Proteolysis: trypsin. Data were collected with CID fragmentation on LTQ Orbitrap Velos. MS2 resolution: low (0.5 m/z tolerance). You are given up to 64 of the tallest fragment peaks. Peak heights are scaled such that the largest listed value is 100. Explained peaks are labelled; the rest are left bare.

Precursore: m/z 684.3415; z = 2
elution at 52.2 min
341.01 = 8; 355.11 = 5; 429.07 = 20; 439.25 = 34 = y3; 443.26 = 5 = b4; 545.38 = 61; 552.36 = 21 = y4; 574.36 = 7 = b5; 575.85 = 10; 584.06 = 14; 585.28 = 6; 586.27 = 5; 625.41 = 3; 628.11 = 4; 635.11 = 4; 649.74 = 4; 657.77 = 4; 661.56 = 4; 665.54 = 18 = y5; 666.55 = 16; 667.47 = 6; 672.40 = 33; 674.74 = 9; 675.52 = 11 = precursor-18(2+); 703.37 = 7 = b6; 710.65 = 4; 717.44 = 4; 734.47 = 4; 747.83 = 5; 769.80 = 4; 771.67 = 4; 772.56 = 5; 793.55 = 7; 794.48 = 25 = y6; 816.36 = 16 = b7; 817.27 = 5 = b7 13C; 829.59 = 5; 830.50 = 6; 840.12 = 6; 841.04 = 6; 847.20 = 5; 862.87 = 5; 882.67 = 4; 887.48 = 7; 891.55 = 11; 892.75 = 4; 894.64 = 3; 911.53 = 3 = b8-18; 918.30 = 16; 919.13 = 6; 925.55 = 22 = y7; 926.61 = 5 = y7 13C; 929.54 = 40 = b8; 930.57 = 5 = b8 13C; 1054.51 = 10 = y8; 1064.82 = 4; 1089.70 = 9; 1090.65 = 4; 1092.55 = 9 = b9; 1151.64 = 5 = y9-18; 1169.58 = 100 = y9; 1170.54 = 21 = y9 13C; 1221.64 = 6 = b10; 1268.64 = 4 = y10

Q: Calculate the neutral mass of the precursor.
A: Using (m/z − 1.00728) × 2, the mass is 1366.668 Da.

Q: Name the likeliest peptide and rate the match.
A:
  VVDEMEILYEK (near certain, 99%)